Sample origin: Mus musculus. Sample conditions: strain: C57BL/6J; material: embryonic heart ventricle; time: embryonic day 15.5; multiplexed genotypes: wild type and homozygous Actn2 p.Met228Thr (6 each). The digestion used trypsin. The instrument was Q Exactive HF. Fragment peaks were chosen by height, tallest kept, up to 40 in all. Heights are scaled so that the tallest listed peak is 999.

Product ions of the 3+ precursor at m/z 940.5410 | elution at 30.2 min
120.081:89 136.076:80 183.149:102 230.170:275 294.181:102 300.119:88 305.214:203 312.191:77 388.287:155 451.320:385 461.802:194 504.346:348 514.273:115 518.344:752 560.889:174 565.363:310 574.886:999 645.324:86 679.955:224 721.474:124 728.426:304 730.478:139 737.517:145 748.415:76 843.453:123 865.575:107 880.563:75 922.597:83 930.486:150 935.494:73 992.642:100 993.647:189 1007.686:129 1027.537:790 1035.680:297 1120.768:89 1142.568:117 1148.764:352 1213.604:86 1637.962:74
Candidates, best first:
1. [TMTpro]-K[TMTpro]QGLLPLTFADPSDYNK[TMTpro]	99%
Modified residues: a TMTpro tag on the N-terminus, a TMTpro tag on K1 and a TMTpro tag on K17 | Elemental formula: C111[13C]21H210N24[15N]6O36 | Calculated monoisotopic mass: 2818.6051 Da | Error: -1.4 ppm | Matched intensity: 80% | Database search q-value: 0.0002 | Organism: Mus musculus | Observed mass: 2818.601 Da
Peak labels: b5 2+ at 574.89, y6 at 1027.54, b4 2+ at 518.34, y1 at 451.32, b5 at 1148.76, y2 at 565.36, y3 at 728.43, b4 at 1035.68, b7 2+ at 679.96, cleaved tag at 305.21, b3 2+ at 461.80, y5 at 930.49, b1 at 737.52, b8 2+ at 730.48, a4 at 1007.69, b8-H2O 2+ at 721.47, y4 at 843.45, y7 at 1142.57, y6 2+ at 514.27, b2 at 865.58, int. PLT-H2O at 294.18, a5 at 1120.77, immonium F at 120.08, int. DPS at 300.12, y8 at 1213.60, int. PLTFAD at 645.32, b3 at 922.60, immonium Y at 136.08, int. PLT at 312.19